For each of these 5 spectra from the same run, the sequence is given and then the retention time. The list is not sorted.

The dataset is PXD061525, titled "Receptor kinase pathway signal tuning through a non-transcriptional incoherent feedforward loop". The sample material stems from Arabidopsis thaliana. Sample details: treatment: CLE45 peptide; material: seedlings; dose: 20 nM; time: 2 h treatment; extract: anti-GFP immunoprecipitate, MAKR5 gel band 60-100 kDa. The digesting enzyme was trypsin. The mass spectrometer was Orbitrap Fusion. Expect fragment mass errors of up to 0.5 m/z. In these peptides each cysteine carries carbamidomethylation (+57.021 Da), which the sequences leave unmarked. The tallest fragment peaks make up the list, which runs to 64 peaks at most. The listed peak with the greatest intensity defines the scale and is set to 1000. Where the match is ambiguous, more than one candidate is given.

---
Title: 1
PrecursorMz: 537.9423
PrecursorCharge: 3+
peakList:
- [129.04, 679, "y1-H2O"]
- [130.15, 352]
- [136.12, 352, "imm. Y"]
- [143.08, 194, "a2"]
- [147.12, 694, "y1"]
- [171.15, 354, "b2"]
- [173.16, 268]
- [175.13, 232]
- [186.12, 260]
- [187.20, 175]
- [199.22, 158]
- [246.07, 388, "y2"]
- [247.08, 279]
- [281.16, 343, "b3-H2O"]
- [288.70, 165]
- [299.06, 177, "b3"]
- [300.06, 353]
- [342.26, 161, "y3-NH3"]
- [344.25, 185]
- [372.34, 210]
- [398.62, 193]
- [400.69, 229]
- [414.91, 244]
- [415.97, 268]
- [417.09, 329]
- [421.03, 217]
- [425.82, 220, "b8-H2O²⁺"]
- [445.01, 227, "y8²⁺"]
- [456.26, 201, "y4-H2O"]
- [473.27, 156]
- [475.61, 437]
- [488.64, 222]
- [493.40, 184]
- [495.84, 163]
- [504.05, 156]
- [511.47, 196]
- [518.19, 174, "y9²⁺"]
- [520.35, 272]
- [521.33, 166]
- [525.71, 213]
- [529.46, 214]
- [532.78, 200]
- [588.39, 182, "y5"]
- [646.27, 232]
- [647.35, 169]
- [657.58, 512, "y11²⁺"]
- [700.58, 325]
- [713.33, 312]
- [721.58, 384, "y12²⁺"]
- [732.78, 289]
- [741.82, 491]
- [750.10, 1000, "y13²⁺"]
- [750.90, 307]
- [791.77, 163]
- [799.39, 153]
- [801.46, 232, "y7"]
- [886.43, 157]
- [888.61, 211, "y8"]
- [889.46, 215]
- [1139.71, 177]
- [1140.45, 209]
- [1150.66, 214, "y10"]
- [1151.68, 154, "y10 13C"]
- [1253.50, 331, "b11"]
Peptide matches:
  LGQYDFSGRNDLVK 99%
RT (min): 31.3

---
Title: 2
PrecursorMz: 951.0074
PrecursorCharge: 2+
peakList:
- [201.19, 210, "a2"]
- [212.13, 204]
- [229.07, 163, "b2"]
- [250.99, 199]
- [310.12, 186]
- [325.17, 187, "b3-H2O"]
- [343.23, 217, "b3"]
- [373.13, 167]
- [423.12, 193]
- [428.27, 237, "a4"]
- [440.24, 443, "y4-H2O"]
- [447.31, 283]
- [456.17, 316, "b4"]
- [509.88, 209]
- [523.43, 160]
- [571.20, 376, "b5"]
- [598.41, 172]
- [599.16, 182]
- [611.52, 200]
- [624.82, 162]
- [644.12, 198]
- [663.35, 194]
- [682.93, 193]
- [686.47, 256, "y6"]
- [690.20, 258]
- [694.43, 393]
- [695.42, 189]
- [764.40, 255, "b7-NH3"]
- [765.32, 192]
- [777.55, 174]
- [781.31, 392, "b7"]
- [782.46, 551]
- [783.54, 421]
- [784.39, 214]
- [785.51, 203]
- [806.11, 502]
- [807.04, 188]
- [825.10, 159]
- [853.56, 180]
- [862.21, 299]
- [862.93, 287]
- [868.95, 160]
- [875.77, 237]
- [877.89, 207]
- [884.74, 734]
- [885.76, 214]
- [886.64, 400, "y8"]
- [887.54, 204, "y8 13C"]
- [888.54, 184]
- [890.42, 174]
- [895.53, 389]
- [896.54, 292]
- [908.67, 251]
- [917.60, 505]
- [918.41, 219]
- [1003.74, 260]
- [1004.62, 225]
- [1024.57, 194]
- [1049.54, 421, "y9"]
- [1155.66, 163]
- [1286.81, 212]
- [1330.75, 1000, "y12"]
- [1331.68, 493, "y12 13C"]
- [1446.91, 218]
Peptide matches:
  MPNLDPLAYTVPMIGIR 99%
RT (min): 49.0

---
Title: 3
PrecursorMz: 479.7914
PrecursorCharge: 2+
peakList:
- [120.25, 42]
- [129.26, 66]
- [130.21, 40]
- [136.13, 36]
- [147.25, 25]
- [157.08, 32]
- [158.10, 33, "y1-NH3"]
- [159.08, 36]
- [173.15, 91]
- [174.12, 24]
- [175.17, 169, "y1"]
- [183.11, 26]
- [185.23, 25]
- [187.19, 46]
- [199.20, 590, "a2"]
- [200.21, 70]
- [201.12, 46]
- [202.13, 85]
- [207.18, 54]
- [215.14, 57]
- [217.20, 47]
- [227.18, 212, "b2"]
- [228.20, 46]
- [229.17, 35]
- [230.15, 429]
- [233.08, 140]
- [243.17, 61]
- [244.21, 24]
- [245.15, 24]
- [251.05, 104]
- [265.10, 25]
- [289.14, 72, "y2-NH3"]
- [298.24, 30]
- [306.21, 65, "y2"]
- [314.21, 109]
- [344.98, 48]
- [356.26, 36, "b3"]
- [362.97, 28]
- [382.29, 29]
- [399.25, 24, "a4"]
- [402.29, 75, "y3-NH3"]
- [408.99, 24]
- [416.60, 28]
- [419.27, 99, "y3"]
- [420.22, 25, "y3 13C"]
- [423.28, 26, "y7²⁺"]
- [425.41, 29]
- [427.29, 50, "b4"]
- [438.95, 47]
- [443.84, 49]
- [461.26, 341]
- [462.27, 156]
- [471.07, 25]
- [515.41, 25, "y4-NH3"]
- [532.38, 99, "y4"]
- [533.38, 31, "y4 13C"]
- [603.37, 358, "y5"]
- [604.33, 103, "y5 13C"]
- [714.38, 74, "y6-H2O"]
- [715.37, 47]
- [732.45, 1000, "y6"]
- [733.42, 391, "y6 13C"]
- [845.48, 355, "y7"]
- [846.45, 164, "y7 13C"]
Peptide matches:
  ILEALLMR 99%
RT (min): 40.3

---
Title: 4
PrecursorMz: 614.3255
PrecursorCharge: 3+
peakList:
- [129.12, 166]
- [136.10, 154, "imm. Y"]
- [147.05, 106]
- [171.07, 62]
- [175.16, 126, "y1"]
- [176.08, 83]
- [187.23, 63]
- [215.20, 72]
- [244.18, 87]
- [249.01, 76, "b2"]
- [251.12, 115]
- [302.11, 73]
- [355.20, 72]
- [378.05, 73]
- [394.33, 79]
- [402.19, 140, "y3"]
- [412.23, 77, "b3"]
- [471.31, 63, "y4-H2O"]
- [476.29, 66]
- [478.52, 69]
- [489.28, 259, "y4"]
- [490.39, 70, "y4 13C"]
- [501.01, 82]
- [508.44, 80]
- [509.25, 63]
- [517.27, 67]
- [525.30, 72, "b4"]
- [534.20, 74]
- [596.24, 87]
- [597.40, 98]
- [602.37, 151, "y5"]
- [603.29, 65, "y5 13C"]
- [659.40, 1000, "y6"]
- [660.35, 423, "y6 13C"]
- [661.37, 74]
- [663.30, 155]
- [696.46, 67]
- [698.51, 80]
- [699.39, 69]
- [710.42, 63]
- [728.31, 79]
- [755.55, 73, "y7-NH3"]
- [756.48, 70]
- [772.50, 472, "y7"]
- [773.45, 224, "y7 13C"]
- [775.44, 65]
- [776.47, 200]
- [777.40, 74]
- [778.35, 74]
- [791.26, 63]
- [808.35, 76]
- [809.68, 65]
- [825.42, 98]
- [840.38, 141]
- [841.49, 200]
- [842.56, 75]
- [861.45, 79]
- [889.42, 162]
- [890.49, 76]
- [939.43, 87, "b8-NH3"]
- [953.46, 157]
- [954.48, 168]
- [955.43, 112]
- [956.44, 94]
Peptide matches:
  FTYLMNEGILGLSNLR 99%
RT (min): 48.3

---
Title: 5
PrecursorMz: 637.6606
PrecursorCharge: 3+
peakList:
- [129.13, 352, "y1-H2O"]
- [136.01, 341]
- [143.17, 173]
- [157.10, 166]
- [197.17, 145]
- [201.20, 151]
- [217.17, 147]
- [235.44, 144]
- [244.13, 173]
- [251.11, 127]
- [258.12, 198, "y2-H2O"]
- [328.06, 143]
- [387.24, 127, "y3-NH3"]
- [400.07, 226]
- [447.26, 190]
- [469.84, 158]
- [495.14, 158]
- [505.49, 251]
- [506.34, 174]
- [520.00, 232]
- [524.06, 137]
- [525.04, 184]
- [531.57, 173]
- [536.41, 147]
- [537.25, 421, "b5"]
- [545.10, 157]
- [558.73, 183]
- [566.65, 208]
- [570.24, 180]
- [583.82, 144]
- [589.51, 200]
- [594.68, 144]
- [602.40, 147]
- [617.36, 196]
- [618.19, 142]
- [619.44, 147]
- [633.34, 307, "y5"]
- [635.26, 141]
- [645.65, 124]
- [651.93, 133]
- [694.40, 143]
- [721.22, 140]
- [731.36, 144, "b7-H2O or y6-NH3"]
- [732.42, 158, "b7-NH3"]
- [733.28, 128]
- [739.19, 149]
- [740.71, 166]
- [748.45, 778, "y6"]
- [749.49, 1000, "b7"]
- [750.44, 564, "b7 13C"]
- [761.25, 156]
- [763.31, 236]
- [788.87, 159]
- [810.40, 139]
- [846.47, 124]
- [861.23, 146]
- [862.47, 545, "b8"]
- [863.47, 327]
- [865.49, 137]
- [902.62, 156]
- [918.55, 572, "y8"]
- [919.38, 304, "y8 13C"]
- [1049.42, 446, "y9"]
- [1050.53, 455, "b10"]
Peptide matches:
  NADHVVLIMGLDQTQEK 99%
RT (min): 35.8